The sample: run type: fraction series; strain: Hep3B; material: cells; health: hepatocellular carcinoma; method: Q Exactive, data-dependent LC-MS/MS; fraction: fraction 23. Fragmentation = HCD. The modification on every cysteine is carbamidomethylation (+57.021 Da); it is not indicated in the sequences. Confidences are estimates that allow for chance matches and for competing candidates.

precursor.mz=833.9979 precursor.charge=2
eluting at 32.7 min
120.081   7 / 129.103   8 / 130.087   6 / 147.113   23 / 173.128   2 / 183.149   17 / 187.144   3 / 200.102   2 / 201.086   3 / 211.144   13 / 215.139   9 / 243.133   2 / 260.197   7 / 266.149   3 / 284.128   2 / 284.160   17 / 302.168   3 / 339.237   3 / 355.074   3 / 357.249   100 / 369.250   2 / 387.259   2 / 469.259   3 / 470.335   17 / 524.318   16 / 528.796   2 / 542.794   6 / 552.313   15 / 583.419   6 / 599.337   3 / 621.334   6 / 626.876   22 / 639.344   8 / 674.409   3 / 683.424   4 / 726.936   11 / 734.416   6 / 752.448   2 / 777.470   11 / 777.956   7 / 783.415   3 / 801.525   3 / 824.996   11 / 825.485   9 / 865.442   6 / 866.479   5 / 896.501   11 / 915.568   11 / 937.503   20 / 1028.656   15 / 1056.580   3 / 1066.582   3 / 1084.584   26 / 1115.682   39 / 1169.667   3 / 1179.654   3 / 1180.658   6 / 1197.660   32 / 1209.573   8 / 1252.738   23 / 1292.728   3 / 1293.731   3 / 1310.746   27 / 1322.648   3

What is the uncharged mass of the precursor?
1665.981 Da [(m/z − 1.00728) × 2].

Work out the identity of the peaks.
| m/z | ion |
|---|---|
| 147.113 | y1 +K |
| 260.197 | y2 +I |
| 357.249 | y3 +P |
| 470.335 | y4 +L |
| 583.419 | y5 +L |
| 801.525 | y7 +AF |
| 915.568 | y8 +N |
| 1028.656 | y9 +L |
| 1115.682 | y10 +S |
| 1252.738 | y11 +H |
| 626.876 | y11++ |
| 683.424 | y12++ +L |
| 726.936 | y13++ +S |
| 215.139 | b2 +IT |
| 302.168 | b3 +S |
| 552.313 | b5 +LH |
| 639.344 | b6 +S |
| 866.479 | b8 +LN |
| 937.503 | b9 +A |
| 469.259 | b9++ |
| 1084.584 | b10 +F |
| 542.794 | b10++ |
| 1197.660 | b11 +L |
| 599.337 | b11++ |
| 1310.746 | b12 +L |
| 129.103 | y1-H2O |
| 130.087 | y1-NH3 |
| 339.237 | y3-H2O |
| 674.409 | y12-H2O++ |
| 284.160 | b3-H2O |
| 621.334 | b6-H2O |
| 734.416 | b7-H2O |
| 1066.582 | b10-H2O |
| 1179.654 | b11-H2O |
| 1292.728 | b12-H2O |
| 1293.731 | b12-NH3 |
| 187.144 | a2 |
| 524.318 | a5 |
| 1056.580 | a10 |
| 1169.667 | a11 |
| 824.996 | parent-H2O++ |
| 825.485 | parent-NH3++ |
| 183.149 | int(LP-CO) |
| 211.144 | int(LP) |
| 120.081 | imm. F |

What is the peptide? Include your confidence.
{"ITSLHSLNAFLLPIK": "very high"}

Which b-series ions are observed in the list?
b2, b3, b5, b6, b8, b9, b10, b11 and b12.